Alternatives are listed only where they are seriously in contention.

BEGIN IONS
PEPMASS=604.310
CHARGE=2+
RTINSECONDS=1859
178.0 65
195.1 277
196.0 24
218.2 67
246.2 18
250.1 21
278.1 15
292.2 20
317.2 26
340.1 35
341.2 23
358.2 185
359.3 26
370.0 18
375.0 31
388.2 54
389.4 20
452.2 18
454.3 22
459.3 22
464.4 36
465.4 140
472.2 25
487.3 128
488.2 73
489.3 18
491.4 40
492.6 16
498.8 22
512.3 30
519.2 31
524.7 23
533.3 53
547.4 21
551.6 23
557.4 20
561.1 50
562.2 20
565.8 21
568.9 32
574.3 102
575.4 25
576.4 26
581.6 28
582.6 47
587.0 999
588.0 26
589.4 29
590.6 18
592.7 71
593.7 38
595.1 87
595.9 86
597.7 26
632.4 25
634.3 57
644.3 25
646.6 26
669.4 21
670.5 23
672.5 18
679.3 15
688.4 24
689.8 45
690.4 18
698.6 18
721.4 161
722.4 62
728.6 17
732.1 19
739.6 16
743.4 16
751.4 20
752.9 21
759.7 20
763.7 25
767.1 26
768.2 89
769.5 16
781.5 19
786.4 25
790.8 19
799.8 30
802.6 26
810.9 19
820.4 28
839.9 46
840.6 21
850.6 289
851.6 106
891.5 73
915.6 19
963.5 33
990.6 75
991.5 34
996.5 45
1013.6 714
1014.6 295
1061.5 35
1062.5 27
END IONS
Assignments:
  218.2 y2+ +AK
  317.2 y3+ +V
  388.2 y4+ +A
  574.3 y6+ +SV
  850.6 y8+ +EF
  1013.6 y9+ +Y
  195.1 b2+ +GH
  358.2 b3+ +Y
  634.3 b5+ +EF
  820.4 b7+ +SV
  891.5 b8+ +A
  990.6 b9+ +V
  1061.5 b10+ +A
  557.4 y6-NH3+
  996.5 y9-NH3+
  340.1 b3-H2O+
  459.3 a4+
  487.3 b4+ or y5+
  721.4 y7+ or b6+
  595.1 precursor-H2O++
  359.3 b3+ 13C
  389.4 y4+ 13C
  575.4 y6+ 13C
  851.6 y8+ 13C
  991.5 b9+ 13C
  1014.6 y9+ 13C
  1062.5 b10+ 13C
Candidates:
#1 GHYEFSVAVAK 99%
Modifications: none; Monoisotopic mass: 1206.6033 Da; Bond coverage: 7 of 10; Organism: Cutibacterium granulosum; Precursor neutral mass: 1206.605 Da; Residues whose order the peaks leave open: G1-H2, E4-F5, S6-V7

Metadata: The material is from Cutibacterium granulosum DSM 20700. Peptides were generated by digestion with trypsin. Acquisition details: instrument Orbitrap Fusion Lumos, fragmentation CID. Expect fragment mass errors of up to 0.5 m/z.